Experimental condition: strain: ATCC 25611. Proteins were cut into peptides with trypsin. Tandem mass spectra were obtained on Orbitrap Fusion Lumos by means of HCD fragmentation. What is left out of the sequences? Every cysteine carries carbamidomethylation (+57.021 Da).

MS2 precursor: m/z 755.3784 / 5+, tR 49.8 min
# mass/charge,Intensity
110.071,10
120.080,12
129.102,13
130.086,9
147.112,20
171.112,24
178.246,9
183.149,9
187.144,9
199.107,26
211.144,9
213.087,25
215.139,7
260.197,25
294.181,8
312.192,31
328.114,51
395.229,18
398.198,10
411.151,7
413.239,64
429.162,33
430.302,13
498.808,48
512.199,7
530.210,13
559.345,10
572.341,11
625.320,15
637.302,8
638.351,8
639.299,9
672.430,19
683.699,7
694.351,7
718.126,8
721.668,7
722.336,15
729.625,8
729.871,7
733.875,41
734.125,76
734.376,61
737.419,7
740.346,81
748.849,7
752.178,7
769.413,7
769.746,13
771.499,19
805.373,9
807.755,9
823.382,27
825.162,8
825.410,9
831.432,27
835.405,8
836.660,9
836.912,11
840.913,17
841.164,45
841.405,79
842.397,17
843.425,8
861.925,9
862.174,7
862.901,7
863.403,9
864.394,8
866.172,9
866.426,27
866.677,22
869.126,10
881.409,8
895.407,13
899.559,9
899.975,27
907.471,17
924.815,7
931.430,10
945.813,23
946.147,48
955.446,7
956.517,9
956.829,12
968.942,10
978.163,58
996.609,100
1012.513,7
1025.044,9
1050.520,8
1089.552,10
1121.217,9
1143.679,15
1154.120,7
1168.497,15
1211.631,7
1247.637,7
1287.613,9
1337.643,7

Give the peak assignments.
Imm-H: 110.071
Imm-F: 120.080
y(1)-H2O: 129.102
y(1)-NH3: 130.086
y(1): 147.112
a(2): 171.112
int(PI-CO): 183.149
int(IT-CO): 187.144
b(2): 199.107
int(PI): 211.144
int(PD): 213.087
int(IT): 215.139
y(2): 260.197
b(3)-H2O: 294.181
b(3): 312.192
int(PDD): 328.114
b(4)-H2O: 395.229
b(4): 413.239
int(TPDD): 429.162
y(4): 430.302
y(9)++: 498.808
y(5): 559.345
y(10)++: 572.341
b(6): 625.320
int(PQVIEA): 638.351
int(PITPDD): 639.299
y(6): 672.430
y(17)+++: 683.699
b(7)-H2O: 722.336
b(7): 740.346
y(19)+++: 769.413
y(19)+++ 13C: 769.746
y(7): 771.499
y(20)+++: 807.755
b(8)-H2O: 823.382
y(21)+++: 831.432
y(14)++: 843.425
b(16)++: 862.901
b(16)++ 13C: 863.403
y(22)+++: 869.126
y(8): 899.559
y(15)++: 899.975
y(23)+++: 907.471
b(17)++: 931.430
y(24)+++: 945.813
y(24)+++ 13C: 946.147
y(16)++: 956.517
y(25)+++: 978.163
y(9): 996.609
y(17)++: 1025.044
y(10): 1143.679
b(11): 1168.497

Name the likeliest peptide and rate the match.
TPITPDDTPDDIADKEHILEM(+15.99)EHFPQVIEAVLK
How sure: 99%

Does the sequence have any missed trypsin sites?
1, namely after K15.

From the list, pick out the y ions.
y1, y2, y4, y5, y6, y7, y8, y9, y10, y14, y15, y16, y17, y19, y20, y21, y22, y23, y24 and y25.

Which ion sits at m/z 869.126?
At m/z 869.126 the ion is y(22)+++, which denotes the last 22 residues (IADKEHILEMEHFPQVIEAVLK), charge 3+.

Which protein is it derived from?
Phosphoribosylglycinamide formyltransferase (purN, A0A246EX91), residues 155 to 187.